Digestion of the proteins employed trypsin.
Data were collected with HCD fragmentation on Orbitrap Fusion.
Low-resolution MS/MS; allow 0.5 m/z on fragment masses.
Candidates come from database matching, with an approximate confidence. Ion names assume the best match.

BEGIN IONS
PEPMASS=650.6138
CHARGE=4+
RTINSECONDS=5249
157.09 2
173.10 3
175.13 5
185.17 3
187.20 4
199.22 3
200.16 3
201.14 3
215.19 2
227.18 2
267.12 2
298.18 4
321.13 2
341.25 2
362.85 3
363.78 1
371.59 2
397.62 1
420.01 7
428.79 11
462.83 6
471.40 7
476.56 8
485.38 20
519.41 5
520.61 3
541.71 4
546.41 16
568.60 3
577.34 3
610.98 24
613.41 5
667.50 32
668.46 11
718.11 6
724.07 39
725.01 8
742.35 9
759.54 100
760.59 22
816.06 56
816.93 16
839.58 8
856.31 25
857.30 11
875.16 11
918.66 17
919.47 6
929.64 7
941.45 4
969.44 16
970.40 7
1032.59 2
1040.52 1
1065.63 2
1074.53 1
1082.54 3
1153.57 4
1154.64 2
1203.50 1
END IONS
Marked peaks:
- 175.13: y1 +R
- 546.41: y9²⁺
- 610.98: y10²⁺ +E
- 667.50: y11²⁺ +L
- 724.07: y12²⁺ +L
- 759.54: y13²⁺ +A
- 816.06: y14²⁺ +L
- 929.64: y16²⁺ +NL
- 341.25: b3 +(ac)-LKG
- 613.41: b6 +NTG
- 742.35: b7 +E
- 371.59: b7²⁺
- 856.31: b8 +N
- 428.79: b8²⁺
- 969.44: b9 +L
- 485.38: b9²⁺
- 1082.54: b10 +L
- 541.71: b10²⁺
- 1153.57: b11 +A
- 577.34: b11²⁺
- 157.09: y1-H2O
- 267.12: b2-NH3
- 941.45: a9
- 857.30: b8+i
- 970.40: b9+i
- 1154.64: b11+i
Potential peptides: {"(ac)-LKGNTGENLLALLEGRLDNVVYR": 0.80, "none of these": 0.20}
Precursor neutral mass: 2598.426 Da